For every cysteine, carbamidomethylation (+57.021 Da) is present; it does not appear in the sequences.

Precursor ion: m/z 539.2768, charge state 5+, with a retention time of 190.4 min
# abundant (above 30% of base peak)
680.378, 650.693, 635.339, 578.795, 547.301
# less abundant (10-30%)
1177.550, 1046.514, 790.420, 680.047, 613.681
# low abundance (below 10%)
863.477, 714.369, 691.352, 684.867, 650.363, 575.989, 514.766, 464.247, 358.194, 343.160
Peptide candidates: {"VDGAVVDKDFMFVLGATHVCQAGKK": "90%"}
Modifications: only the fixed ones; Calculated mass: 2691.3513 Da; Intensity explained: 55%; Bonds covered: 10 of 24; Observed mass: 2691.348 Da; Order not fixed by the main ion series: V1-A4, V5-F10, G15-A16, C20-K25
Fragment assignments: y(11)++ 578.80 | y(12)++ 635.34 | b(10) 1046.51 | b(11) 1177.55 | y(7) 790.42 | y(13)++ 684.87 | b(4) 343.16 | y(6) 691.35 | y(8)++ 464.25 | y(9)++ 514.77

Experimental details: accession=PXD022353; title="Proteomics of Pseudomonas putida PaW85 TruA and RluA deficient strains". The sample derives from Pseudomonas putida KT2440. Proteolysis was carried out with trypsin. The mass spectrometer was LTQ Orbitrap XL.